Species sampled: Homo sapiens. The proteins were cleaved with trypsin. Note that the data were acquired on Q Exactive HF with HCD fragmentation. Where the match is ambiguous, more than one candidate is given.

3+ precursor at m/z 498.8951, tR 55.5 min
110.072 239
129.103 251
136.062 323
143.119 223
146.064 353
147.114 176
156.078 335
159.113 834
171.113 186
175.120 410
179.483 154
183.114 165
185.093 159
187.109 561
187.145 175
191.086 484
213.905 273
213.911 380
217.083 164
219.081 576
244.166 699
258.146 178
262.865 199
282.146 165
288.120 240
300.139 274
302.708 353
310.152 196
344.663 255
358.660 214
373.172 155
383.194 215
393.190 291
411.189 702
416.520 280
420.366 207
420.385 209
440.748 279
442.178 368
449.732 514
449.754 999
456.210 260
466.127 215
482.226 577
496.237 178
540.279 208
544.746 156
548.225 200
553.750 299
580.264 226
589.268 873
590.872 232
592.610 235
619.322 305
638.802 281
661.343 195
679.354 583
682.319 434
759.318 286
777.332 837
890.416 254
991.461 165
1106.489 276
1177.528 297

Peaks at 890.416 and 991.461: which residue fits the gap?
The residue matching the gap of 101.045 is threonine (T), residue mass 101.048.

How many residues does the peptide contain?
14 residues long.

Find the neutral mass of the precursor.
Multiplying (m/z − 1.00728) by 3 gives a neutral mass of 1493.663 Da.

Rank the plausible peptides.
MSVADTLGTAHS(ph)PK
Reliability: very strong

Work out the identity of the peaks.
immonium H = 110.072; y(1)-H2O = 129.103; y(1) = 147.114; a(2) = 191.086; b(2) = 219.081; y(2) = 244.166; SVA internal = 258.146; ADT internal = 288.120; b(3)-H2O = 300.139; TAH internal = 310.152; SVAD internal = 373.172; y(9)^2 = 496.237; y(11)-H3PO4^2 = 540.279; y(10)-H2O^2 = 544.746; y(4) = 548.225; y(10)^2 = 553.750; y(11)-H2O^2 = 580.264; y(11)^2 = 589.268; y(12)^2 = 638.802; y(7)-H3PO4 = 679.354; y(13)^2 = 682.319; y(7)-H2O = 759.318; y(7) = 777.332; y(8) = 890.416; y(9) = 991.461; y(10) = 1106.489; y(11) = 1177.528

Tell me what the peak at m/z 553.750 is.
What appears at m/z 553.750 is y(10)^2, namely the last 10 residues (DTLGTAHSPK), charge 2+.

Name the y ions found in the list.
y1, y2, y4, y7, y8, y9, y10, y11, y12 and y13.